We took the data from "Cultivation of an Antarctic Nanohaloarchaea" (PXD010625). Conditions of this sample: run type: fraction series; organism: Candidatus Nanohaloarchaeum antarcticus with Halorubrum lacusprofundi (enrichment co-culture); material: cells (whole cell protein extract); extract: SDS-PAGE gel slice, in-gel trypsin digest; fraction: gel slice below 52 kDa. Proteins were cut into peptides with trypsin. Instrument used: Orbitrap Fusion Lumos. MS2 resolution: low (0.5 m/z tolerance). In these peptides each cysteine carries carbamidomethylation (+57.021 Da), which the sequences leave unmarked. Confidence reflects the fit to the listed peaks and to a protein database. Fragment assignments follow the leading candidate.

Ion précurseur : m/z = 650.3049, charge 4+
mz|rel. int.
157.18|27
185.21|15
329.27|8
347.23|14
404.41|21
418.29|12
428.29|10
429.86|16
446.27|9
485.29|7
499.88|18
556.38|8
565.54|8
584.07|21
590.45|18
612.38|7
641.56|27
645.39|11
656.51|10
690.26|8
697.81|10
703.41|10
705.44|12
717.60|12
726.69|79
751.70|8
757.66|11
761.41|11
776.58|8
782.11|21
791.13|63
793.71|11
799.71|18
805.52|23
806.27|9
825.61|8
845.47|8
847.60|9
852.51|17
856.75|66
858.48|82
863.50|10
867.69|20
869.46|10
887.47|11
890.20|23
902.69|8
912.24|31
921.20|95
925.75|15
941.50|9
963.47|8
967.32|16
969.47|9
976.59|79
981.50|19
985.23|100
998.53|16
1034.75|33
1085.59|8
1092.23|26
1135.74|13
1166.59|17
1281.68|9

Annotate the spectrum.
- y3 +TRK, 404.41
- y5 +AD, 590.45
- y6 +D, 705.44
- y7 +F, 852.51
- y8 +E, 981.50
- y10 +GK, 1166.59
- y10^2+, 584.07
- y11 +D, 1281.68
- y11^2+, 641.56
- y12^2+ +L, 697.81
- y13^2+ +G, 726.69
- y14^2+ +E, 791.13
- y15^2+ +M, 856.75
- y16^2+ +E, 921.20
- y17^2+ +Q, 985.23
- y18^2+ +V, 1034.75
- y18^3+, 690.26
- y19^2+ +D, 1092.23
- y20^2+ +S, 1135.74
- y20^3+, 757.66
- y21^3+ +G, 776.58
- b2 +AL, 185.21
- b4 +SG, 329.27
- b9, 887.47
- y8-18, 963.47
- y14-18^2+, 782.11
- y15-18^2+, 847.60
- y16-18^2+, 912.24
- b7-18, 612.38
- b9-18, 869.46
- a2, 157.18

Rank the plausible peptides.
ALSGSDVQEMEGLDGKEFDADTRK
Match confidence: 99%

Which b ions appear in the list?
b2, b4 and b9.

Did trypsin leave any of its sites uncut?
2, after K16 and R23.

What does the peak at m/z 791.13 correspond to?
m/z 791.13 is y14^2+: the last 14 residues (EGLDGKEFDADTRK), charge 2+.

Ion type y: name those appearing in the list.
y3, y5, y6, y7, y8, y10, y11, y12, y13, y14, y15, y16, y17, y18, y19, y20 and y21.